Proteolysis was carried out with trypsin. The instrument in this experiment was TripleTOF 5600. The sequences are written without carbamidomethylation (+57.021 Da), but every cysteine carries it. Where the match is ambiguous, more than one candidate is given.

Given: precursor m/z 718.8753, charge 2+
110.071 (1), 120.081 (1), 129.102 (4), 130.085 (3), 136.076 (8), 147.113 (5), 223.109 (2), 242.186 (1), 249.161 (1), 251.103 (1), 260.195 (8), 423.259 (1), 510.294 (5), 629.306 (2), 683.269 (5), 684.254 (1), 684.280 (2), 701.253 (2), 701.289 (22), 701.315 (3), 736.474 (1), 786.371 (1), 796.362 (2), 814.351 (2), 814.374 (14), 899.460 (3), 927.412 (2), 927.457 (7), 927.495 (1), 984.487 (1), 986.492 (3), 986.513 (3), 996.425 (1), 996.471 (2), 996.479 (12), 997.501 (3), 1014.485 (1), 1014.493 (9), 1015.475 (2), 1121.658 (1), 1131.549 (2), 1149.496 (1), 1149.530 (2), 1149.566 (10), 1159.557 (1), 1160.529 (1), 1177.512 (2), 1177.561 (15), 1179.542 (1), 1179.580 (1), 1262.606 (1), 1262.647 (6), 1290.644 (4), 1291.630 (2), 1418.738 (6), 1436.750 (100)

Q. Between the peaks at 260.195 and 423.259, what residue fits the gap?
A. The step is 163.064; tyrosine (Y) has residue mass 163.063 and matches it.

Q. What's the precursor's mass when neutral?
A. 1435.736 Da, the result of (m/z minus 1.00728) times 2.

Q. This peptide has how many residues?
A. Peptide length = 12 residues.

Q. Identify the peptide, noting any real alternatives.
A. EADRNDIISYLK
Confidence: 0.99

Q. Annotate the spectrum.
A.
| m/z | ion |
|---|---|
| 129.102 | y1-H2O |
| 130.085 | y1-NH3 |
| 136.076 | immonium Y |
| 147.113 | y1 |
| 242.186 | y2-H2O |
| 260.195 | y2 |
| 423.259 | y3 |
| 510.294 | y4 |
| 683.269 | b6-H2O |
| 684.254 | b6-NH3 |
| 701.289 | b6 |
| 736.474 | y6 |
| 796.362 | b7-H2O |
| 814.374 | b7 |
| 899.460 | a8 |
| 927.457 | b8 |
| 986.492 | a9 |
| 996.471 | b9-H2O |
| 1014.485 | b9 |
| 1149.566 | a10 |
| 1159.557 | b10-H2O |
| 1160.529 | b10-NH3 |
| 1177.561 | b10 |
| 1262.647 | a11 |
| 1290.644 | b11 |
| 1436.750 | precursor |

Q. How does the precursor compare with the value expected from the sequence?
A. Computed m/z 718.8726, giving +3.7 ppm error.

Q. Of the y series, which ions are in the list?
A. y1, y2, y3, y4 and y6.

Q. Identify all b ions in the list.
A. b6, b7, b8, b9, b10 and b11.